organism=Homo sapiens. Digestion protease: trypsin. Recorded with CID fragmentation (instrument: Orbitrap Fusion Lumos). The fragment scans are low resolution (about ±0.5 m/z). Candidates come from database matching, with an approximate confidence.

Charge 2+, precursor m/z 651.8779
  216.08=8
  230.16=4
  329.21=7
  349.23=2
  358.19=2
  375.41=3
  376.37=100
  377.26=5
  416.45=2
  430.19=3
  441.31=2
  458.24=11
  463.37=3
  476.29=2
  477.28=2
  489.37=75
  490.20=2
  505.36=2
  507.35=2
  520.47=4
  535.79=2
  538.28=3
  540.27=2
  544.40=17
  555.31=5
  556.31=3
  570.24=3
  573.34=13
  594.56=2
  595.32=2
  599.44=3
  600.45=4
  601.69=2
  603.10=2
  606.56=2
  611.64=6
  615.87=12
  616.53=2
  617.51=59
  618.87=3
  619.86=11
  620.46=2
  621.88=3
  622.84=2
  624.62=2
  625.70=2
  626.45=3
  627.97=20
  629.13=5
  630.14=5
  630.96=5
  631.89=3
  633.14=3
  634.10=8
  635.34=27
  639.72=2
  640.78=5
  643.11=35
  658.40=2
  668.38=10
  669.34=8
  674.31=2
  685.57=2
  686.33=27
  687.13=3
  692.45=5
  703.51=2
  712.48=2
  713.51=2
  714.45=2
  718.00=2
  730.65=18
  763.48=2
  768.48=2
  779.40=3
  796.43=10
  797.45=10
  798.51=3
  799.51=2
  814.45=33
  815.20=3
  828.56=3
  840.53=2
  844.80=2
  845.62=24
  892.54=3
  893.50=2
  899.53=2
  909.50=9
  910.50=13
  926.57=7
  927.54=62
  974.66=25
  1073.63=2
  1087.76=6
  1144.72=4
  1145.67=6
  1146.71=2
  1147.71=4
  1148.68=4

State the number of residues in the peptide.
The peptide has 9 residues.

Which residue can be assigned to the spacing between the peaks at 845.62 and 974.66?
The distance between the peaks is 129.04, which fits the residue mass of glutamate (E), 129.04.

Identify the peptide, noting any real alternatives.
TNIEDLQIK[TMT6plex] 0.99

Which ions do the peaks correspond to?
376.37 y1+, 489.37 y2+, 617.51 y3+, 730.65 y4+, 845.62 y5+, 974.66 y6+, 1087.76 y7+, 544.40 y7++, 216.08 b2+, 329.21 b3+, 458.24 b4+, 573.34 b5+, 686.33 b6+, 814.45 b7+, 927.54 b8+, 599.44 y3-H2O+, 600.45 y3-NH3+, 828.56 y5-NH3+, 555.31 b5-H2O+, 668.38 b6-H2O+, 796.43 b7-H2O+, 797.45 b7-NH3+, 909.50 b8-H2O+, 910.50 b8-NH3+, 899.53 a8+, 643.11 precursor-H2O++, 377.26 y1+ M+1, 490.20 y2+ M+1, 687.13 b6+ M+1, 798.51 b7-NH3+ M+1

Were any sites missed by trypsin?
It has none.

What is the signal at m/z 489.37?
The annotation at m/z 489.37 is y2+, which stands for the last 2 residues (IK), charge 1+.